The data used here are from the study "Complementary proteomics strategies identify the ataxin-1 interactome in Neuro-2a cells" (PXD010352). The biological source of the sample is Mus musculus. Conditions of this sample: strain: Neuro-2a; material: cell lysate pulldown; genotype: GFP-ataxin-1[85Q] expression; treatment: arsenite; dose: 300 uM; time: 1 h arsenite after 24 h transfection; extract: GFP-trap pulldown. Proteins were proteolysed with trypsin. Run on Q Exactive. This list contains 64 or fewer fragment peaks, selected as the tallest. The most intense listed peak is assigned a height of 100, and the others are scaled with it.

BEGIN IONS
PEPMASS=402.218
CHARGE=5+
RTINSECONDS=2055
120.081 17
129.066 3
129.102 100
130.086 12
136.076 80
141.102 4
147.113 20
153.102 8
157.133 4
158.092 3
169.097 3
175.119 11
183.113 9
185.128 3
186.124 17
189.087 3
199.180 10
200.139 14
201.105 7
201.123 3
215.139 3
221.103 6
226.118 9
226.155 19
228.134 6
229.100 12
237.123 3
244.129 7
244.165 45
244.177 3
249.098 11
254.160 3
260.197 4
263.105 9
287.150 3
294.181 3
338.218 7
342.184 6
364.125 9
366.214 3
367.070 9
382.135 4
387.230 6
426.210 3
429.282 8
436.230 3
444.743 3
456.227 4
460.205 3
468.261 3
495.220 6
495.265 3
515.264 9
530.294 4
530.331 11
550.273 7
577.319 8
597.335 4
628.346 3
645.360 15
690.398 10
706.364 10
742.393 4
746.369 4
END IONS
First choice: TGKPMINLYTDKDTGKPK
How sure: 99%
Modifications: none
Elemental formula: C88H147N23O28S
Intensity explained: 55%
Backbone bonds with an ion: 11 of 17
Observed mass: 2006.054 Da
What each peak is:
129.102 y1-18
130.086 y1-17
136.076 immonium Y
147.113 y1
226.155 y2-18
244.165 y2
342.184 int. PMI
366.214 b4-18
387.230 y7^2
429.282 y4
436.230 y8-17^2
444.743 y8^2
456.227 int. PMIN
460.205 int. TDKD
495.265 y9^2
515.264 b5
530.331 y5
628.346 b6
645.360 y6
742.393 b7